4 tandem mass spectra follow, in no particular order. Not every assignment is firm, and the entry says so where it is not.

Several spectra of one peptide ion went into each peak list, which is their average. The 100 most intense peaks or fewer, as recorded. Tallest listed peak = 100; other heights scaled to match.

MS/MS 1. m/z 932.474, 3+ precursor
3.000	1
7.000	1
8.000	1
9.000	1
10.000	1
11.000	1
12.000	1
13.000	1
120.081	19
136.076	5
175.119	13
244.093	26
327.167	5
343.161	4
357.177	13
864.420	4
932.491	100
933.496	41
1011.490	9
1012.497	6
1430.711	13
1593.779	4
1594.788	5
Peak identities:
- 120.08: immonium F
- 136.08: immonium Y
- 175.12: y1
- 343.16: b4
- 864.42: y8
- 1011.49: y9
- 1012.50: y9 isotope
- 1430.71: y13
- 1593.78: y14
- 1594.79: y14 isotope
Hits:
1) GDLGFALSGISIAYGFSKFIMGSVSDR: 0.60
2) none of these: 0.40

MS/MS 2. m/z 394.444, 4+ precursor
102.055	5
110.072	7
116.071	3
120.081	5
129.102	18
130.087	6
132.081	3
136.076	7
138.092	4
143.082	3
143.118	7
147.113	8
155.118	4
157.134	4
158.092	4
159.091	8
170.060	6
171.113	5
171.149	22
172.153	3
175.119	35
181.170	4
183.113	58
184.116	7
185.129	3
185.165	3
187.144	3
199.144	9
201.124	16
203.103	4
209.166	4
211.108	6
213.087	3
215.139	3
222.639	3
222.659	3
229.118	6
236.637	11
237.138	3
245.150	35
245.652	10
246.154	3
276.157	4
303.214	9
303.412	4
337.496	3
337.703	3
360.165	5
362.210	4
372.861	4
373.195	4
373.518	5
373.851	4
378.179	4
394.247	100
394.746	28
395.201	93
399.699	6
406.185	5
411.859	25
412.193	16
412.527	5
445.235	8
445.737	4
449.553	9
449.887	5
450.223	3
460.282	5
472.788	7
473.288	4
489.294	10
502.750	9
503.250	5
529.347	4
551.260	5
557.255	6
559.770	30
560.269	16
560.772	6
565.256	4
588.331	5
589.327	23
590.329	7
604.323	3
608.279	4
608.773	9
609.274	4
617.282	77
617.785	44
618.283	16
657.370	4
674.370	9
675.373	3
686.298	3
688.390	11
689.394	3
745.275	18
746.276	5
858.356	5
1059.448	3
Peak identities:
- 102.06: a1
- 158.09: y1-NH3
- 159.09: immonium W
- 175.12: y1
- 201.12: a2
- 211.11: b2-H2O
- 229.12: b2
- 236.64: y3-NH3^2+
- 237.14: y3-NH3^2+ isotope
- 245.15: y3^2+
- 245.65: y3^2+ isotope
- 246.15: y3^2+ 2nd isotope
- 303.21: y2
- 373.52: y8^3+
- 373.85: y8^3+ isotope
- 411.86: y9^3+
- 412.19: y9^3+ isotope
- 412.53: y9^3+ 2nd isotope
- 445.24: y6^2+
- 445.74: y6^2+ isotope
- 449.55: y10^3+
- 449.89: y10^3+ isotope
- 450.22: y10^3+ 2nd isotope
- 489.29: y3
- 502.75: y7^2+
- 503.25: y7^2+ isotope
- 551.26: y8-NH3^2+
- 559.77: y8^2+
- 560.27: y8^2+ isotope
- 560.77: y8^2+ 2nd isotope
- 604.32: y4
- 608.28: y9-H2O^2+
- 608.77: y9-NH3^2+
- 609.27: y9-NH3^2+ isotope
- 617.28: y9^2+
- 617.79: y9^2+ isotope
- 618.28: y9^2+ 2nd isotope
- 686.30: b6
Hits:
1) EVIDNDREDWKR: 0.99

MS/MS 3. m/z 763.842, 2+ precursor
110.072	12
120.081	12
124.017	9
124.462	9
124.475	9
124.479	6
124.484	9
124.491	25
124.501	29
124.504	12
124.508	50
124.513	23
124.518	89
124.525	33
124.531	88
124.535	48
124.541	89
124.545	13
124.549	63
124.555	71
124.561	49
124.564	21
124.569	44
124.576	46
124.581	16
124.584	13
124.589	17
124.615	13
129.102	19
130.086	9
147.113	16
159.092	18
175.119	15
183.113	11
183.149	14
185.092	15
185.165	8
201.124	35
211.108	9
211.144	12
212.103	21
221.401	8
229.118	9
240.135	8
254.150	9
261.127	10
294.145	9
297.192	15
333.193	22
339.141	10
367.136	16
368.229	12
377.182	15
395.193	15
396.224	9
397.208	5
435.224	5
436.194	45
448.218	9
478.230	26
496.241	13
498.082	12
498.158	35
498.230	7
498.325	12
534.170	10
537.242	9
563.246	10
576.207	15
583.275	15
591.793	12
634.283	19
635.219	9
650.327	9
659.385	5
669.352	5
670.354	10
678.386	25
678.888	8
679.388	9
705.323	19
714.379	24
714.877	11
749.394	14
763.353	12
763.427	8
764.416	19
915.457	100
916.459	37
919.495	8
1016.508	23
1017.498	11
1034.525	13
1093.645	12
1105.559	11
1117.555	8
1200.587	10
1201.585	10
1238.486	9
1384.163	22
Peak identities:
- 129.10: y1-H2O
- 130.09: y1-NH3
- 147.11: y1
- 159.09: immonium W
- 201.12: a2
- 211.11: b2-H2O
- 229.12: b2
- 333.19: y2
- 448.22: y3
- 563.25: y4
- 634.28: y5
- 650.33: y12-H3PO4^2+
- 705.32: y6
- 915.46: y8
- 916.46: y8 isotope
- 1016.51: y9
- 1017.50: y9 isotope
- 1117.56: y10
- 1200.59: y11-H3PO4
- 1201.59: y11-H3PO4 isotope
Hits:
1) EVT[+79.9663]TTPLAADDWK: 0.95

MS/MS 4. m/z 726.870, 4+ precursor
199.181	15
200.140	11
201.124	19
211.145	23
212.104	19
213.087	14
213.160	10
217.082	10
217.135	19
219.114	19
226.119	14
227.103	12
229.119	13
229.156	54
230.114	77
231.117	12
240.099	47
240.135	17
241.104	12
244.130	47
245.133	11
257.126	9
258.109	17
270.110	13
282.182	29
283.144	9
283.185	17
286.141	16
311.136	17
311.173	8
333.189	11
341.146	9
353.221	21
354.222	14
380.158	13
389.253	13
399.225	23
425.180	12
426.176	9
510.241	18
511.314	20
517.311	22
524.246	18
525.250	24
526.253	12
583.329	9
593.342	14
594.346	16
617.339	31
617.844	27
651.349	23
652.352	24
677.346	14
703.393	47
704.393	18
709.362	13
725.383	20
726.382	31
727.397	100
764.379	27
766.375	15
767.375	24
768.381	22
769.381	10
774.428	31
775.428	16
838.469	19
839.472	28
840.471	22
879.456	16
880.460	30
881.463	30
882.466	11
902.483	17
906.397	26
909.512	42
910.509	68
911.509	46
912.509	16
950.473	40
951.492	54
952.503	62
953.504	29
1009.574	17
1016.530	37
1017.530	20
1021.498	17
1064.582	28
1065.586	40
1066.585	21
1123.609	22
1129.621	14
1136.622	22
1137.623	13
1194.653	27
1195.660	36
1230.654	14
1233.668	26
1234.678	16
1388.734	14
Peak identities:
- 219.11: b2
- 389.25: y3
- 517.31: y4
- 651.35: y11^2+
- 703.39: y5
- 704.39: y5 isotope
- 774.43: y6
- 775.43: y6 isotope
- 902.48: y7
- 906.40: b9
- 1016.53: y8
- 1017.53: y8 isotope
- 1129.62: y9
- 1230.65: y10
Hits:
1) FASGSQAEQLAAVQQSATINQAWQTLR: 0.90

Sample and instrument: Organism of origin: Escherichia coli. Precursors were fragmented using HCD.